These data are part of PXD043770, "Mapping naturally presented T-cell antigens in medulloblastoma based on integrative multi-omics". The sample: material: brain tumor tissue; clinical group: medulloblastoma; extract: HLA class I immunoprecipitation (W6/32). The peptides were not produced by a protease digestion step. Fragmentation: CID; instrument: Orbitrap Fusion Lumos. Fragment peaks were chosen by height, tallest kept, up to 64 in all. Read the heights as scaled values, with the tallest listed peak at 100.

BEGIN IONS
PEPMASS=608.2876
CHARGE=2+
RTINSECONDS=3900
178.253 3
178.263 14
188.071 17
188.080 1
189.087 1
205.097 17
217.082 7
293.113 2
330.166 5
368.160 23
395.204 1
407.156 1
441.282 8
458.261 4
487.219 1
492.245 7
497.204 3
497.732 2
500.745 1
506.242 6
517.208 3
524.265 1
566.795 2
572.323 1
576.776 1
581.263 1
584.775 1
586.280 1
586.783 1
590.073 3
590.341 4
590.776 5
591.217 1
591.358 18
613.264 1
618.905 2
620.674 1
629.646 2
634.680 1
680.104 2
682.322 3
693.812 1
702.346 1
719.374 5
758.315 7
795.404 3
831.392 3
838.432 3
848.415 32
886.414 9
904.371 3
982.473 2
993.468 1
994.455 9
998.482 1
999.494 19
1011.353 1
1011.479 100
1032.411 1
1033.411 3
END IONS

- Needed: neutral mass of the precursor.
  1214.561 Da. Working: subtract the proton mass 1.00728 from the m/z, then multiply by 2.

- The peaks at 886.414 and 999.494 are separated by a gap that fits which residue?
  Spacing 113.080 -> leucine or isoleucine (L/I), residue mass 113.084.

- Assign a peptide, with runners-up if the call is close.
  SELKFNEYW (0.99)

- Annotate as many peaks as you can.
  a2	189.087
y1	205.097
b2	217.082
int. EY	293.113
b3	330.166
y2	368.160
int. NEY	407.156
b4	458.261
y3	497.204
b8-NH3++	497.732
b8++	506.242
b6-NH3	702.346
b6	719.374
y5	758.315
b7-NH3	831.392
b7	848.415
y6	886.414
y7-NH3	982.473
b8-H2O	993.468
b8-NH3	994.455
y7	999.494
b8	1011.479

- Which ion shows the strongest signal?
  At m/z 1011.479: b8, corresponding to the first 8 residues (SELKFNEY), charge 1+.

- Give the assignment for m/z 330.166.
  The ion b3 accounts for m/z 330.166: the first 3 residues (SEL), charge 1+.